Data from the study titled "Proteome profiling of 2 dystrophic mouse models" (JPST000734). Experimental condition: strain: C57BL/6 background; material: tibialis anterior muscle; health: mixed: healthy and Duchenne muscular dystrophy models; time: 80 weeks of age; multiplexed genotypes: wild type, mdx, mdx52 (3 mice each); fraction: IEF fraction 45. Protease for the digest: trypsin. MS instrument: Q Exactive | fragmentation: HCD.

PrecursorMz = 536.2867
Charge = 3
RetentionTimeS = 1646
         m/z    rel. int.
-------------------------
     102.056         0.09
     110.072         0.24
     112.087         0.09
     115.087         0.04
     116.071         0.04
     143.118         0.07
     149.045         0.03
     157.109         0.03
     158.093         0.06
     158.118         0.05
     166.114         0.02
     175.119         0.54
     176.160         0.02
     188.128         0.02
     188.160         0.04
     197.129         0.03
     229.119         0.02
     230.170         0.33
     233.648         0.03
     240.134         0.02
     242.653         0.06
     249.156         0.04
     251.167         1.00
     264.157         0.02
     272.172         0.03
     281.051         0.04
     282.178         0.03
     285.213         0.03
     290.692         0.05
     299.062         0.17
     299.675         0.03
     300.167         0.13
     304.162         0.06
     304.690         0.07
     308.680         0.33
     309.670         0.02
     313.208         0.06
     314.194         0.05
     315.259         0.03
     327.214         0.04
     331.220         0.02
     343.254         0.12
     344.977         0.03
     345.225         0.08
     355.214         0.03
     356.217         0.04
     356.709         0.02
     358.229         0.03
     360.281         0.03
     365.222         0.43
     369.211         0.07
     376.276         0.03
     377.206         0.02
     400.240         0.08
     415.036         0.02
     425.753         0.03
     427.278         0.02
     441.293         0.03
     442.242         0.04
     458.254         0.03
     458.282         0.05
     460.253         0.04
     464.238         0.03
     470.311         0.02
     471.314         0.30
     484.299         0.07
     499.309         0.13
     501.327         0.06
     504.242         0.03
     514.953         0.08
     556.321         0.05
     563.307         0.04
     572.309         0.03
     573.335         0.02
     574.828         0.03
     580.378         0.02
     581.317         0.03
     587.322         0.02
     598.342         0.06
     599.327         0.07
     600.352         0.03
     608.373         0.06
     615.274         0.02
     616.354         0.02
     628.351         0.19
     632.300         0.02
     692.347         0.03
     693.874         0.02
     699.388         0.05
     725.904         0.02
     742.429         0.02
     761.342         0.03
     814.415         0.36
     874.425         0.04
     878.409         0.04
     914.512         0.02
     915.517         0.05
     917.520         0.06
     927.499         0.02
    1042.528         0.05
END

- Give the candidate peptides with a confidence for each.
  (+229.16)-M(+15.99)SVEADIN(+0.98)GLRR
Assignment confidence: 99%
Lower-ranked matches: -

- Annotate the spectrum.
  251.17 y4++; 175.12 y1; 365.22 y6++; 814.42 b6-CH4SO; 308.68 y5++; 230.17 whole tag; 628.35 b4-CH4SO; 499.31 b3-CH4SO; 300.17 y5-NH3++; 112.09 imm(R-NH3); 102.06 imm(E); 400.24 b2-CH4SO; 514.95 precursor-CH4SO+++; 599.33 y5-NH3; 484.30 y4-NH3; 501.33 y4; 158.09 y1-NH3; 242.65 y4-NH3++; 313.21 y2-H2O; 699.39 b5-CH4SO; 314.19 y2-NH3; 1042.53 b8-CH4SO; 563.31 b3; 878.41 b6; 327.21 GLR internal; 442.24 N(+0.98)GLR internal; 464.24 b2; 572.31 y10++; 157.11 y1-H2O; 458.25 y8++; 692.35 b4; 616.35 y5; 356.71 y6-NH3++; 427.28 y3-NH3; 166.11 y2++; 331.22 y2; 229.12 VE internal; 927.50 b7-CH4SO; 377.21 b1

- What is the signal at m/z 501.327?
  The peak at m/z 501.327 comes from y4, that is, the last 4 residues (GLRR), charge 1+.

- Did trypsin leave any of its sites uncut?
  The count is 1, after R11.